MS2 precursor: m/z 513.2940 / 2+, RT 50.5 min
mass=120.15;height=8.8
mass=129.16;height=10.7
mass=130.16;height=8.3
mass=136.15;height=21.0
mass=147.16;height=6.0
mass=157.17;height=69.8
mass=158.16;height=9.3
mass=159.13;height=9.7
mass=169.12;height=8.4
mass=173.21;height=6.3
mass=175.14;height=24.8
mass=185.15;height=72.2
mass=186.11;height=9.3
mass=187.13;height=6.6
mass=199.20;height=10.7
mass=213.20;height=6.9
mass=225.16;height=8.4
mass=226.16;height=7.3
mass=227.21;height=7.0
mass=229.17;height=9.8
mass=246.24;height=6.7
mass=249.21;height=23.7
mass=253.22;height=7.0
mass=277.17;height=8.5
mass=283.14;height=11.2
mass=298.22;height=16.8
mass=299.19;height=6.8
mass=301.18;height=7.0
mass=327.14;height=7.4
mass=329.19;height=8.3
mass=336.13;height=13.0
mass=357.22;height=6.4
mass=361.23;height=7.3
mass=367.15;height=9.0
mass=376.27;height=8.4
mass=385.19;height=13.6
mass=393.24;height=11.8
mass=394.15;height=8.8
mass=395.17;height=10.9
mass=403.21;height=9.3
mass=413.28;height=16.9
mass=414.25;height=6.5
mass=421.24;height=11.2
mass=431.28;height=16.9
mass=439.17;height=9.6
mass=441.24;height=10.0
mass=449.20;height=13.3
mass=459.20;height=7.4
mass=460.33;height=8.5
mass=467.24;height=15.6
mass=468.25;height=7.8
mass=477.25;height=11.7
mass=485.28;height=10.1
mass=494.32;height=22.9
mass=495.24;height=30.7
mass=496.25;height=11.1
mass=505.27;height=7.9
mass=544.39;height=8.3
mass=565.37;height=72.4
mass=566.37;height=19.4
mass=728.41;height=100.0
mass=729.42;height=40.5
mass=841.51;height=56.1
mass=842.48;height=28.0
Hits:
  ALLYATFAR [99%]
Mods: none | Precursor mass error: +2.8 ppm | Share of listed intensity explained: 58% | Species: Trypanosoma brucei | Precursor neutral mass: 1024.573 Da | Residues the ladder does not order: A1-L2
What each peak is: 120.15 Imm-F; 136.15 Imm-Y; 157.17 a(2); 175.14 y(1); 185.15 b(2); 229.17 y(2)-NH3; 246.24 y(2); 283.14 y(5)++; 298.22 b(3); 376.27 y(3)-NH3; 393.24 y(3); 421.24 y(7)++; 477.25 y(4)-NH3; 494.32 y(4); 565.37 y(5); 566.37 y(5) iso1; 728.41 y(6); 729.42 y(6) iso1; 841.51 y(7); 842.48 y(7) iso1

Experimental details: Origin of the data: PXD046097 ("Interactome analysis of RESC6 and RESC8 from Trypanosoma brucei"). The sample analysed here came from Trypanosoma brucei. Conditions of this sample: strain: procyclic form 29-13; material: mitochondrial extract; extract: streptavidin pulldown of biotinylated proteins; genotype: RESC6-TurboID, RESC14 RNAi. Proteolytic enzyme: trypsin. Spectra were recorded on Orbitrap Fusion Lumos using HCD fragmentation. Expect fragment mass errors of up to 0.5 m/z.